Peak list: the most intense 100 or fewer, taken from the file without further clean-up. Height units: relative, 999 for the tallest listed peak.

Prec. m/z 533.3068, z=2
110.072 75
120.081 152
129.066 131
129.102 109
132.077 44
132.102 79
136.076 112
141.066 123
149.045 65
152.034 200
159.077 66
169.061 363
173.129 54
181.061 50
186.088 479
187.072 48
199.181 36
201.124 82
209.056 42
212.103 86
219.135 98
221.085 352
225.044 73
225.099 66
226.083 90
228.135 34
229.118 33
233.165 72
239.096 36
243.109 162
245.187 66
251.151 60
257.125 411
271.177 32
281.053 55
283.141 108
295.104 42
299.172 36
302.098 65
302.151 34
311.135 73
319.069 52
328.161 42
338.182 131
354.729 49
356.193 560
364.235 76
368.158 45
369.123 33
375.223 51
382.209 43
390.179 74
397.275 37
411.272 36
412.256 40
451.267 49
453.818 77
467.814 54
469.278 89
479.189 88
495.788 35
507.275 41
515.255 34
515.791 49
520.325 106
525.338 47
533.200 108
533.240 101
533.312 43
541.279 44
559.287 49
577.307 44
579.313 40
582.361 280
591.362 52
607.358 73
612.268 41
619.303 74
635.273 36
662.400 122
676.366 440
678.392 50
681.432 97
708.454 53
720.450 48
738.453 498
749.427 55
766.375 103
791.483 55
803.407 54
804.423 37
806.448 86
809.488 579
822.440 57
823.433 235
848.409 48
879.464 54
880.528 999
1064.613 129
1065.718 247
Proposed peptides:
1. GQAAGVLIHSI | high
Modified residues: none
Theoretical neutral mass: 1064.5978 Da
Error: +1.1 ppm
Backbone bonds with an ion: 9 of 10
Species: Homo sapiens
Precursor neutral mass: 1064.599 Da
Stretches of unproven order: G1-Q2
Annotated peaks:
ion	m/z
y9	880.528
y8	809.488
y3	356.193
y7	738.453
b2	186.088
b3	257.125
b2-17	169.061
y5	582.361
int AG	129.066
y3-18	338.182
y2	219.135
y6	681.432
y4	469.278
y2-18	201.124
y1	132.102
int LIH	364.235
Imm-H	110.072
b4-17	311.135
int HS	225.099
int IH	251.151
y8-18	791.483
y4-18	451.267
b5-17	368.158
b4	328.161
int AAGV	299.172
y10-18^2	495.788
int AGV	228.135

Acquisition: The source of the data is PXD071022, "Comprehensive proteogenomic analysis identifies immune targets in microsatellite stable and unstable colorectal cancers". Organism(s): Homo sapiens. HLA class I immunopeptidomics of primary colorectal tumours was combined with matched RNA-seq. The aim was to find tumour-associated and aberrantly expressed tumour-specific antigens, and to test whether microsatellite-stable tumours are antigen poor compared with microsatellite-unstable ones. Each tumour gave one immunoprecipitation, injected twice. Sample details: material: primary tumor tissue (colon); clinical group: colorectal adenocarcinoma; extract: HLA class I peptides (W6/32 immunoprecipitation). A protease was not used on the sample before the peptides were measured. Instrument = Orbitrap Ascend.